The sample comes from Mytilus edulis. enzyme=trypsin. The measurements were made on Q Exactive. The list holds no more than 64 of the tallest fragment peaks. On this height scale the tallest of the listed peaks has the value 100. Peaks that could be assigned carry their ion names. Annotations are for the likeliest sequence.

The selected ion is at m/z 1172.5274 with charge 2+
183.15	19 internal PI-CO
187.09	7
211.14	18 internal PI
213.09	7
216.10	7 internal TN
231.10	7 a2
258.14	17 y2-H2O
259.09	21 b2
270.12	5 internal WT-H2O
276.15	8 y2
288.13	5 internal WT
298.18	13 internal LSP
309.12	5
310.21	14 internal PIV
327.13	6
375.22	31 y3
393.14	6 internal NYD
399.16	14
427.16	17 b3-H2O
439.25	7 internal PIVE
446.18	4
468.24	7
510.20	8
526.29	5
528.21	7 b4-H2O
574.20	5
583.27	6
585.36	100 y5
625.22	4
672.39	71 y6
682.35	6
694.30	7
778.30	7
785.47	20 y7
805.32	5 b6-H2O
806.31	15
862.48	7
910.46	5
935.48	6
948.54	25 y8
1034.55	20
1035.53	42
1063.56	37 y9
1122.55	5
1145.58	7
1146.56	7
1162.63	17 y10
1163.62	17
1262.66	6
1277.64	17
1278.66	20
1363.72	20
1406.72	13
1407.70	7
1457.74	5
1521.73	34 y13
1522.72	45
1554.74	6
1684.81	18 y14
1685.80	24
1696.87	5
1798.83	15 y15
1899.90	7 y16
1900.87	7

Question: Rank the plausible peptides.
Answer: EEWTNYDEDVDYLSPIVEK (0.99)

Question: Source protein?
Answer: Cytochrome b-c1 complex subunit 7 (C3S6, B6CMP8), residues 73 to 91.

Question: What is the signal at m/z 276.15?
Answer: The peak at m/z 276.15 is assigned to y2, which represents the last 2 residues (EK), charge 1+.